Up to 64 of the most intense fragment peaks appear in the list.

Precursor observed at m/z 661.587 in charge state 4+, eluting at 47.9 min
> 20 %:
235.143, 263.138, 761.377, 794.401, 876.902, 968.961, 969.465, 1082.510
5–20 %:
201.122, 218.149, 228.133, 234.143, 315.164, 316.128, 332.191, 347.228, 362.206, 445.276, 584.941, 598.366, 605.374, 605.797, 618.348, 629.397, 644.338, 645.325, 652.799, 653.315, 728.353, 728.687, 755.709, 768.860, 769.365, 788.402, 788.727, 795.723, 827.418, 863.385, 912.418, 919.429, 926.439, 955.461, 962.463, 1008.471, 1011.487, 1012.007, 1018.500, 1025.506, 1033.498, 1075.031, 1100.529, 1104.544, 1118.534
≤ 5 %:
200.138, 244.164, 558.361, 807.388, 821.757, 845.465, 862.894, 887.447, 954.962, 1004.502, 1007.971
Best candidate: YVVVGHSERREYHGETDALINAK
Confidence in the match: 0.90
Modified residues: none; Theoretical neutral mass: 2642.3201 Da; Intensity explained: 50%; Neutral mass: 2642.319 Da
Interpreted peaks: y2-H2O (200.138), y2-NH3 (201.122), y2 (218.149), int IN (228.133), a2 (235.143), b2 (263.138), y3-NH3 (315.164), y3 (332.191), b3 (362.206), y4 (445.276), y5 (558.361), y6 (629.397), y19+++ (728.353), y19+++ iso1 (728.687), y20+++ (761.377), y21+++ (794.401), y22+++ (827.418), y8 (845.465), b17++ (1007.971), b17++ iso1 (1008.471)

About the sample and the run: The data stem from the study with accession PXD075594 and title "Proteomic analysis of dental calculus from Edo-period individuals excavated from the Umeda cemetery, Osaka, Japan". Experimental condition: organism: Homo sapiens; material: dental calculus (archaeological). Digestion of the proteins employed trypsin. Tandem mass spectra were obtained on Q Exactive Plus by means of HCD fragmentation.